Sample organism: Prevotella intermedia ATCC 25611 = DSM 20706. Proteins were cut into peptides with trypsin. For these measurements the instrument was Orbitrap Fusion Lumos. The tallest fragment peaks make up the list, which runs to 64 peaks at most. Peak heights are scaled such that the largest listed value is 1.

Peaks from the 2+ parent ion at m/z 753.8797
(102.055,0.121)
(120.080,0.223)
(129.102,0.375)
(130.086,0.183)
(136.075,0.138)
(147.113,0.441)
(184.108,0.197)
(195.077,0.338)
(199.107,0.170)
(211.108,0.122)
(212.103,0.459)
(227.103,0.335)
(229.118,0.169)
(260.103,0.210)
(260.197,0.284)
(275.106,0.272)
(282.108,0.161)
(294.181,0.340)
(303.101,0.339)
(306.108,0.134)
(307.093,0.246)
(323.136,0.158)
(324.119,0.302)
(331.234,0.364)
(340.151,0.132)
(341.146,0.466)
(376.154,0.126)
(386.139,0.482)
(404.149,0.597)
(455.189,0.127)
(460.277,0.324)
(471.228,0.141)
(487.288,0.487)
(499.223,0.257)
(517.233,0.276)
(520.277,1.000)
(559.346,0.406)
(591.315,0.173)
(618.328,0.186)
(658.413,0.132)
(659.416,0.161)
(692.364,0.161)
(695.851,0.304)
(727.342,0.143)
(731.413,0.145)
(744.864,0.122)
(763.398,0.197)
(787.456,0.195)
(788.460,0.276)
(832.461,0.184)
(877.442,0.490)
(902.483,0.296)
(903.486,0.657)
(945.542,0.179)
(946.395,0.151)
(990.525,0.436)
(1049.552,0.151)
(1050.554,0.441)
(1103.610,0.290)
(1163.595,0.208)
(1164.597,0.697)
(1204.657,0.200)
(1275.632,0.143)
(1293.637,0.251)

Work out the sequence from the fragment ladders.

With a charge of 2+, the precursor at m/z 753.8797 amounts to 1505.745 Da as a neutral molecule.

Take water plus a proton (19.018) as the start and read the y series from the C-terminus:
y1 147.113: +128.095 = K
y2 294.181: +147.068 = F
y4 520.277: +226.096 = possibly E + P
y5 591.315: +71.038 = A
y6 692.364: +101.049 = T
y7 763.398: +71.034 = A
y8 877.442: +114.044 = N
y9 990.525: +113.083 = L/I
y10 1103.610: +113.085 = L/I
y11 1204.657: +101.047 = T
Delta (MH+ - last y): 302.10 = an unassigned stretch

b ladder, starting at 1.007 for a proton, read from the N-terminus:
b? 303.101: +302.094 = an unassigned stretch
b? 404.149: +101.048 = T
b? 517.233: +113.084 = L/I

So far the sequence reads [302.094]TLLNATA[226.096]FK, with masses in place of the unread parts. I and L are not distinguished.

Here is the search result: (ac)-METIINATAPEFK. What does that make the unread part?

302.094 = (ac)-ME (calculated 302.094)
226.096 = PE (calculated 226.095)
Total: 1505.744 Da calculated, 1505.745 Da from the precursor.

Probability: 99%
Ions assigned:
  102.055 Imm-E
  120.080 Imm-F
  129.102 y1-H2O
  130.086 y1-NH3
  147.113 y1
  275.106 a2
  294.181 y2
  303.101 b2
  376.154 a3
  386.139 b3-H2O
  404.149 b3
  499.223 b4-H2O
  517.233 b4
  520.277 y4
  591.315 y5
  692.364 y6
  763.398 y7
  877.442 y8
  990.525 y9
  1103.610 y10
  1204.657 y11
Looks chimeric with: NPENFDEVVEALK, 2+, precursor 752.37. Ions: b2 212.103, y2 260.197, y3 331.234, b3 341.146, b4 455.189, y4 460.277, y5 559.346, y6 658.413, y7 787.456, y8 902.483, y9 1049.552, y10 1163.595